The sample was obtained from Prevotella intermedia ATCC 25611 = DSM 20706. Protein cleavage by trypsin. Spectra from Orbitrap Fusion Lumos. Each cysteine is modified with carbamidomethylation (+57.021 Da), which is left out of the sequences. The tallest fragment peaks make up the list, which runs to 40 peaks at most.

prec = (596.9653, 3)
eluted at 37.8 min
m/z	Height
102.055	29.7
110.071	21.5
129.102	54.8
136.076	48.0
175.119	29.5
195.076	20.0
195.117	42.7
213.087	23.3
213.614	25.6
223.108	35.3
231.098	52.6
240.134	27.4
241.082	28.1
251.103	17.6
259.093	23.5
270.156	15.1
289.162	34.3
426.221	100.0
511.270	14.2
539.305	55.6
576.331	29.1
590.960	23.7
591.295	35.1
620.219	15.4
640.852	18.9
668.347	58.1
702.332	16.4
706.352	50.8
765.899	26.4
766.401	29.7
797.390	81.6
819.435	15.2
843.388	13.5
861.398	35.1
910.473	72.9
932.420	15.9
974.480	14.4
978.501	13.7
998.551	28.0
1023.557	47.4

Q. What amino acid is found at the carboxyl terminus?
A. Arginine [R].

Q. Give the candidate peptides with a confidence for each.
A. {"EESYEKLLEEIHNR": "confident"}

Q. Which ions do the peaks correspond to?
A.
102.055 → a1
110.071 → imm(H)
136.076 → imm(Y)
175.119 → y1
213.614 → y3^2
223.108 → internal SY-28
231.098 → a2
241.082 → b2-18
251.103 → internal SY
259.093 → b2
270.156 → y4^2
289.162 → y2
426.221 → y3
539.305 → y4
576.331 → y9^2
590.960 → parent-18^3
591.295 → parent-18^3 13C
620.219 → b5-18
640.852 → y10^2
668.347 → y5
765.899 → y12^2
766.401 → y12^2 13C
797.390 → y6
861.398 → b7-18
910.473 → y7
974.480 → b8-18
1023.557 → y8

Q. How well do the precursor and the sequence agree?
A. The calculated m/z equals 596.9636; accordingly, the error equals +2.8 ppm.

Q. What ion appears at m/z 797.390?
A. At m/z 797.390 the ion is y6, which denotes the last 6 residues (EEIHNR), charge 1+.

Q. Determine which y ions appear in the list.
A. y1, y2, y3, y4, y5, y6, y7, y8, y9, y10 and y12.